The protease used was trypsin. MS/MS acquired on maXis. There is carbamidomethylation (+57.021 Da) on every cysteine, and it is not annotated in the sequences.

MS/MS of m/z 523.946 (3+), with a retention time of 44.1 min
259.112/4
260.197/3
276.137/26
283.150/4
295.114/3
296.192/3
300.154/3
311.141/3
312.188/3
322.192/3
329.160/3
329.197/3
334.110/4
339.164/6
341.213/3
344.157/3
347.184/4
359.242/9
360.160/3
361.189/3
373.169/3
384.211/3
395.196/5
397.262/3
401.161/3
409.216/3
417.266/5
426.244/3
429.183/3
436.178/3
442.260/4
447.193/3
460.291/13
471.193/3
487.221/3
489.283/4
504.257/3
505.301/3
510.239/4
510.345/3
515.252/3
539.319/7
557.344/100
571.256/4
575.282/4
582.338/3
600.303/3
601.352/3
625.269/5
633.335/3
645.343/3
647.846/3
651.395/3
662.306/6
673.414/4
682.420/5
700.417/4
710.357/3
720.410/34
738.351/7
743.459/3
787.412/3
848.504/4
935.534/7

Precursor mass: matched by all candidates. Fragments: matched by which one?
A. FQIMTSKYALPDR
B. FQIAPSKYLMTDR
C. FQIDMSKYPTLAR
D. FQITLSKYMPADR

Candidate C: FQIDMSKYPTLAR. Match counts for b and y ions: 2 for A, 2 for B, 8 for C and 3 for D.

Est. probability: 99%
Identified fragments: 557.34 [y(5)], 720.41 [y(6)], 276.14 [b(2)], 460.29 [y(4)], 359.24 [y(3)], 935.53 [y(8)], 259.11 [b(2)-NH3], 848.50 [y(7)], 334.11 [internal-DMS], 510.24 [internal-MSKY], 447.19 [internal-IDMS], 360.16 [internal-IDM], 647.85 [y(11) 2+], 487.22 [b(4)-NH3]